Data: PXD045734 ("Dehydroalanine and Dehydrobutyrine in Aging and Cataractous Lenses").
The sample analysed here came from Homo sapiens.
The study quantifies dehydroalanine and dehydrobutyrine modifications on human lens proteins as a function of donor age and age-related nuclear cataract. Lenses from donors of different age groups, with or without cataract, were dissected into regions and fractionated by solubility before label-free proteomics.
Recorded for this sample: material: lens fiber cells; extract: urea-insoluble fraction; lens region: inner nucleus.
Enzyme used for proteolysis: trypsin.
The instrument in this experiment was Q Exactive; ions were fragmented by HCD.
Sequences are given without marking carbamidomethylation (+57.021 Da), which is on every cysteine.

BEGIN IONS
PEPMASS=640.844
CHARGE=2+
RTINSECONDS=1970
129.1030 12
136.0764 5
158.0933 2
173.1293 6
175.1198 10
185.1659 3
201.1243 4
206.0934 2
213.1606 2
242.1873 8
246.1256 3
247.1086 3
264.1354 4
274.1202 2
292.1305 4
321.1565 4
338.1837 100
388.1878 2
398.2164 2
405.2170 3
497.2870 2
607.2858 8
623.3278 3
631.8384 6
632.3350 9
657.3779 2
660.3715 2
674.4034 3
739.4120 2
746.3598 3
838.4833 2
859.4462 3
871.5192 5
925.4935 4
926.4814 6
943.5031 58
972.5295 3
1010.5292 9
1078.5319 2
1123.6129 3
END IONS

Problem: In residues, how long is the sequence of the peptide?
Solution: The peptide is 10 residues long.

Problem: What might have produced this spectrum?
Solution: QYLLRPGDYR
Est. probability: 99%
Could also be: n/a

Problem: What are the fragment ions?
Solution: 136.0764 -> Y immonium; 158.0933 -> y1-NH3; 175.1198 -> y1; 264.1354 -> a2; 274.1202 -> b2-H2O; 292.1305 -> b2; 321.1565 -> y2-NH3; 338.1837 -> y2; 388.1878 -> b3-NH3; 405.2170 -> b3; 607.2858 -> y5; 631.8384 -> parent-H2O^2; 632.3350 -> parent-NH3^2; 657.3779 -> b5-NH3; 674.4034 -> b5; 746.3598 -> y6-NH3; 859.4462 -> y7-NH3; 925.4935 -> b8-H2O; 926.4814 -> b8-NH3; 943.5031 -> b8; 972.5295 -> y8-NH3